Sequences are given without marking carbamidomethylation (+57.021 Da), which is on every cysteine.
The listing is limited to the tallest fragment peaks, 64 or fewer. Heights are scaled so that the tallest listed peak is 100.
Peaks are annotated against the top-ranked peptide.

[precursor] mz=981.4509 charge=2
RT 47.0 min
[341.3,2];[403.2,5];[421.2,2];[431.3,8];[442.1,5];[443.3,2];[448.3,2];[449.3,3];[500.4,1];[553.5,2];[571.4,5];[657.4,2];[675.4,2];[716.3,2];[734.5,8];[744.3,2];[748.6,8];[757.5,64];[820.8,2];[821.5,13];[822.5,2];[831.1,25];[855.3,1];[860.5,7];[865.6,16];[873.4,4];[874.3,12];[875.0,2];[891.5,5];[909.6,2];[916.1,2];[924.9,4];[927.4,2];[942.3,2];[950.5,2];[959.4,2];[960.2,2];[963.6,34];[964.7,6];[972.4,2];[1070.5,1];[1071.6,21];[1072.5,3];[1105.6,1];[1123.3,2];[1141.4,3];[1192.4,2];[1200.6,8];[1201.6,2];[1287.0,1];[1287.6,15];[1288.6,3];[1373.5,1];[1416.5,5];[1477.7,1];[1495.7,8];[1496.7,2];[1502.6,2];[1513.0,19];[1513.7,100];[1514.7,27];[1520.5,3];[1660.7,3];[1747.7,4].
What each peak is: 341.3 is y3 +STK(+6.02), 571.4 is y5 +ET, 821.5 is y7 +SY, 1071.6 is y9 +SY, 1200.6 is y10 +E, 1287.6 is y11 +S, 1416.5 is y12 +E, 1513.7 is y13 +P, 757.5 is y13^2, 1660.7 is y14 +F, 831.1 is y14^2, 1747.7 is y15 +S, 874.3 is y15^2, 924.9 is y16^2 +T, 449.3 is b4, 675.4 is b6 +PE, 891.5 is b8 +SE, 1141.4 is b10 +SY, 1495.7 is y13-H2O, 748.6 is y13-H2O^2, 865.6 is y15-H2O^2, 431.3 is b4-H2O, 657.4 is b6-H2O, 744.3 is b7-H2O, 873.4 is b8-H2O, 1502.6 is b13-H2O, 421.2 is a4, 950.5 is a9, 822.5 is y7 isotope, 1072.5 is y9 isotope, 1201.6 is y10 isotope, 1288.6 is y11 isotope, 1514.7 is y13 isotope
Peptide: ITSFPESESYSYETSTK(+6.02)
Confidence in the match: very high, 99%
Chemical formula: C80[13C]6H126N18O34 | Error: -0.6 ppm | Explained intensity: 75% | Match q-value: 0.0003 | Protein match: Microtubule-associated protein 1B (Map1b, P14873) | Position in protein: 2010-2026 | Species: Mus musculus | Observed mass: 1960.887 Da | Residues the ladder does not order: S9-Y10, S11-Y12, E13-T14, S15-K17

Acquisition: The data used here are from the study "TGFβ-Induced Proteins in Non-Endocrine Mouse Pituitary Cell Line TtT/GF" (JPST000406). Sample source (organism): Mus musculus. Experimental condition: strain: TtT/GF; material: cultured cells; silac mix: vehicle (light) and SB431542 TGFβ receptor I inhibitor (heavy); fraction: fraction 3. The protease here was trypsin. Which instrument? LTQ Orbitrap. Fragment masses are of low resolution, good to about 0.5 m/z.